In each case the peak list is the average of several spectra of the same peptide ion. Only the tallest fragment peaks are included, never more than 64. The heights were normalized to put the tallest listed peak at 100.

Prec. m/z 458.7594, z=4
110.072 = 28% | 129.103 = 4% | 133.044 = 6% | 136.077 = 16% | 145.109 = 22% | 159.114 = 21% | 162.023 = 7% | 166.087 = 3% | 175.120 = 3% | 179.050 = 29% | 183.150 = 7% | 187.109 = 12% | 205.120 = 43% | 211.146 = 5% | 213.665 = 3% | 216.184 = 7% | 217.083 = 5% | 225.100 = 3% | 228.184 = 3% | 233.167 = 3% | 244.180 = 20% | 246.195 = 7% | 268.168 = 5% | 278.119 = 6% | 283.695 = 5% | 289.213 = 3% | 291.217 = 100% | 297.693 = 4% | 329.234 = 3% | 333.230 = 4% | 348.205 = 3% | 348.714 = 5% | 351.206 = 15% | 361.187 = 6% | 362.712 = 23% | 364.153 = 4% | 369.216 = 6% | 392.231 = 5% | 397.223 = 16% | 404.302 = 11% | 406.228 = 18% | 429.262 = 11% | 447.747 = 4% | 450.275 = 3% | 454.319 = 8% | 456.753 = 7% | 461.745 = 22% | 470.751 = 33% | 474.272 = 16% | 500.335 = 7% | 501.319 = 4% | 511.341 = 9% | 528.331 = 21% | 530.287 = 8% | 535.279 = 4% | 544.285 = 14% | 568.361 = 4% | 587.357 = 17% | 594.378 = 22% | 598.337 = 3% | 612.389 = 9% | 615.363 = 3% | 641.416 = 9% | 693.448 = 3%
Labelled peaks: 291.217: y1 +K[+144.1021]; 404.302: y2 +I; 361.187: b2 +[+144.1021]-SE; 474.272: b3 +L; 587.357: b4 +L; 362.712: b5++ +H; 406.228: b6++ +S; 470.751: b7++ +E; 544.285: b8++ +F; 500.335: y3-H2O; 501.319: y3-NH3; 615.363: y4-NH3; 397.223: b6-H2O++; 461.745: b7-H2O++; 535.279: b8-H2O++; 217.083: int. SE; 225.100: int. HS; 364.153: int. SEF; 110.072: H immonium; 145.109: tag ion
Match: [+144.1021]-SELLHSEFINNIK[+144.1021] [confident, 99%]
Modifications: an iTRAQ 4-plex tag on the N-terminus and an iTRAQ 4-plex tag on K13
Elemental formula: C77[13C]6H134N20[15N]2O24
Intensity explained: 48%

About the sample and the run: The sample is from Plasmodium falciparum. MS2 fragmentation method: HCD.